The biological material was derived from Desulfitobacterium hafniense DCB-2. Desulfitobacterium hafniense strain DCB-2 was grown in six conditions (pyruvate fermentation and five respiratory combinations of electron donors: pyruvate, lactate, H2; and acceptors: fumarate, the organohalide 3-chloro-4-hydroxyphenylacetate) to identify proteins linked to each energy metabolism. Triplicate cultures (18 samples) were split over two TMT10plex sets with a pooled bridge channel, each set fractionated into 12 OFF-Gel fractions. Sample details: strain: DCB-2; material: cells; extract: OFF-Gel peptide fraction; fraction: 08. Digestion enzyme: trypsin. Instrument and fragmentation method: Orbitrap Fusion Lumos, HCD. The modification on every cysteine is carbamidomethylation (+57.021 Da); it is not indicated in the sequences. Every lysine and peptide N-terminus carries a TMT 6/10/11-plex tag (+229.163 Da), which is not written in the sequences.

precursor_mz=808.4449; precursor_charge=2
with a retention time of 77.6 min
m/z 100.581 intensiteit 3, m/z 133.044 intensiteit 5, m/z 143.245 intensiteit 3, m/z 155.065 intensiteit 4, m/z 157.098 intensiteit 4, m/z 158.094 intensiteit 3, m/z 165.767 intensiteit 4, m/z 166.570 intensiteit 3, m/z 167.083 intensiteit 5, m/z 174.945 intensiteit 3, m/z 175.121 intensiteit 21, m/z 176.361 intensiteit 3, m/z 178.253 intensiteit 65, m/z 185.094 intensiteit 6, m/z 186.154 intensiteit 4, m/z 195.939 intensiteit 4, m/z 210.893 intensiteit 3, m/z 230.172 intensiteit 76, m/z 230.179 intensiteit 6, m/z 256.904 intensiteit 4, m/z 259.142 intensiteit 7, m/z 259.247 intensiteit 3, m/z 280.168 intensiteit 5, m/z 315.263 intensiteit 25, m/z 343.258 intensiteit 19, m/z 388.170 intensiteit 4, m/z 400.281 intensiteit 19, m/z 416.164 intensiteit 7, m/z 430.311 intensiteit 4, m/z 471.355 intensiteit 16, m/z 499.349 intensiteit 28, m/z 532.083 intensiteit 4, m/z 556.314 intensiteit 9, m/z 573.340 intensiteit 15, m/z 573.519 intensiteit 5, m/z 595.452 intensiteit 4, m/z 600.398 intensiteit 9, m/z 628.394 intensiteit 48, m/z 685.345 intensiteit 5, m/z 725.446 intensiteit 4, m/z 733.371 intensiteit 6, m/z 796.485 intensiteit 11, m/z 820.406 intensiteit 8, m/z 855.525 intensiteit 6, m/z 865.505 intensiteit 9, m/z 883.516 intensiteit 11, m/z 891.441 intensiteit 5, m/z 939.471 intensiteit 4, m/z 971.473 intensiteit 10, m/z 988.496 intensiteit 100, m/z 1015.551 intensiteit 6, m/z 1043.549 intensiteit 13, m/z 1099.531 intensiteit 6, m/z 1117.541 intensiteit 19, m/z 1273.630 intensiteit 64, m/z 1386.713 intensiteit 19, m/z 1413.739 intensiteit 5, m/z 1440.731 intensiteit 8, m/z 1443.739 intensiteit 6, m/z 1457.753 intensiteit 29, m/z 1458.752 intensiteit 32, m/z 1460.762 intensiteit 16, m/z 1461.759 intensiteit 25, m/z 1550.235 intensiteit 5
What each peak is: 175.121: y1 +R, 573.340: y5, 733.371: y6 +C, 820.406: y7 +S, 891.441: y8 +A, 988.496: y9 +P, 1117.541: y10 +E, 1273.630: y12 +GV, 343.258: b1 +I, 400.281: b2 +G, 499.349: b3 +V, 628.394: b4 +E, 725.446: b5 +P, 796.485: b6 +A, 883.516: b7 +S, 1043.549: b8 +C, 158.094: y1-NH3, 259.142: y2-NH3, 556.314: y5-NH3, 971.473: y9-NH3, 1099.531: y10-H2O, 865.505: b7-H2O, 315.263: a1, 471.355: a3, 600.398: a4, 855.525: a7, 1015.551: a8, 157.098: int. GV, 167.083: int. PS-H2O, 185.094: int. PS, 416.164: int. PASC, 133.044: imm(C(cam)), 230.172: whole tag
Candidate peptides:
* IGVEPASCPSLTR, 99%
Modifications: only the fixed ones
Precursor mass error: +9.3 ppm
Intensity explained: 67%
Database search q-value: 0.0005
Source protein: tryptophan synthase (Dhaf_0861, B8FX38)
Position in protein: 293-305
Organism: Desulfitobacterium hafniense
Observed mass: 1614.875 Da